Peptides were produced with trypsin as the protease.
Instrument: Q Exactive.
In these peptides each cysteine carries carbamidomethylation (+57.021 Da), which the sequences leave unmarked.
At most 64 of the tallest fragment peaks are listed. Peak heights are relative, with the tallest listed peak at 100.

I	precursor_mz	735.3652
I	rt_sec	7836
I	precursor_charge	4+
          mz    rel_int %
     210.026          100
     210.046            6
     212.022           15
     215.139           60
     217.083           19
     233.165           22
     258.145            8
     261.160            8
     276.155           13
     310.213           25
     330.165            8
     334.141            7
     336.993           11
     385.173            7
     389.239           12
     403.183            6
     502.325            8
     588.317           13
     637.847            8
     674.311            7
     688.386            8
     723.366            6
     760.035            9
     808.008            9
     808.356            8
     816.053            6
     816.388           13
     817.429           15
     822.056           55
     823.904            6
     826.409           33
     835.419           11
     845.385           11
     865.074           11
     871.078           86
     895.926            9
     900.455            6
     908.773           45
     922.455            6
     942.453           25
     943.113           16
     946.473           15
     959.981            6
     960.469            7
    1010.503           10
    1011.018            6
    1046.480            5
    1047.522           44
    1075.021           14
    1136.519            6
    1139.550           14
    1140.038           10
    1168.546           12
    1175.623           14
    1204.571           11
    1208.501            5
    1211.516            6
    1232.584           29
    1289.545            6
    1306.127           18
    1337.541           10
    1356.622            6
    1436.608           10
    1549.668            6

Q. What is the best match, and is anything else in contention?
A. ITIFGEEETKEEEEVKTEEGEILEK
ID confidence: 99%

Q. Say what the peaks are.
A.
* 215.14 = b2
* 233.17 = internal IF-CO
* 258.15 = y2-H2O
* 261.16 = internal IF
* 276.16 = y2
* 310.21 = b3-H2O
* 334.14 = internal FGE
* 389.24 = y3
* 502.33 = y4
* 588.32 = y10++
* 637.85 = y11++
* 688.39 = y6
* 760.04 = y19+++
* 817.43 = y7
* 822.06 = y21+++
* 871.08 = y22+++
* 895.93 = y15++
* 908.77 = y23+++
* 942.45 = y24+++
* 946.47 = y8
* 959.98 = y16++
* 1010.50 = y17++
* 1047.52 = y9
* 1075.02 = y18++
* 1139.55 = y19++
* 1175.62 = y10
* 1232.58 = y21++
* 1306.13 = y22++